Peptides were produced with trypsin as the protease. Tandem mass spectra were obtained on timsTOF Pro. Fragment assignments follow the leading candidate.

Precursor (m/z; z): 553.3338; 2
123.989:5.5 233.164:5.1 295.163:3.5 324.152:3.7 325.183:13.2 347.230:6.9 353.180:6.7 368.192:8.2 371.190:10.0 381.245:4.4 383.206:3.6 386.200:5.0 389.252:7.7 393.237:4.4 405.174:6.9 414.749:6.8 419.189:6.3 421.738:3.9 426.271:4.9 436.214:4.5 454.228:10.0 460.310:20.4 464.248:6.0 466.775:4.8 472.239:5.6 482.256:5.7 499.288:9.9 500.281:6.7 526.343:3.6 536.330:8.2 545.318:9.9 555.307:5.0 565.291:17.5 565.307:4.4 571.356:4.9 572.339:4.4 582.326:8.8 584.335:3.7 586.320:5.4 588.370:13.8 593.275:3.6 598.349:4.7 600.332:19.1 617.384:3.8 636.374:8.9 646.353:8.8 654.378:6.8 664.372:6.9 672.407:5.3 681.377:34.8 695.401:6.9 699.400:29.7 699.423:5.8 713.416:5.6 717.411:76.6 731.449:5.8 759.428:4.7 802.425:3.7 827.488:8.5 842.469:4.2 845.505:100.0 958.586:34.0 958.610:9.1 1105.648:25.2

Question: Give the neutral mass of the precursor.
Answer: 1104.653 Da, found by subtracting 1.00728 from the m/z and multiplying the difference by 2.

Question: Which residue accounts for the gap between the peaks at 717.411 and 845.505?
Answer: It works out to 128.094, which fits lysine (K) (residue mass 128.095).

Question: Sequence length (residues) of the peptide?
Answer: Its length is 9 residues.

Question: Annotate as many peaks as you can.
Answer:
- y3 +TVK, 347.230
- y4 +L, 460.310
- y5 +Q, 588.370
- y6 +E, 717.411
- y7 +K, 845.505
- y8 +L, 958.586
- b3 +FLK, 389.252
- b5 +EQ, 646.353
- b6 +L, 759.428
- y6-H2O, 699.400
- y7-H2O, 827.488
- y7-NH3²⁺, 414.749
- b4-H2O, 500.281
- b7-H2O, 842.469
- b7-H2O²⁺, 421.738
- a2, 233.164
- int. EQL-H2O, 353.180
- int. KEQ-H2O, 368.192
- int. EQL, 371.190
- int. KEQ, 386.200
- int. EQLT, 472.239
- int. LKEQ, 499.288

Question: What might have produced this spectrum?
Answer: FLKEQLTVK (0.99)

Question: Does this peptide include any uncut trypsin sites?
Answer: After K3; 1 in total.

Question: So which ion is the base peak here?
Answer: The annotation at m/z 845.505 is y7, which stands for the last 7 residues (KEQLTVK), charge 1+.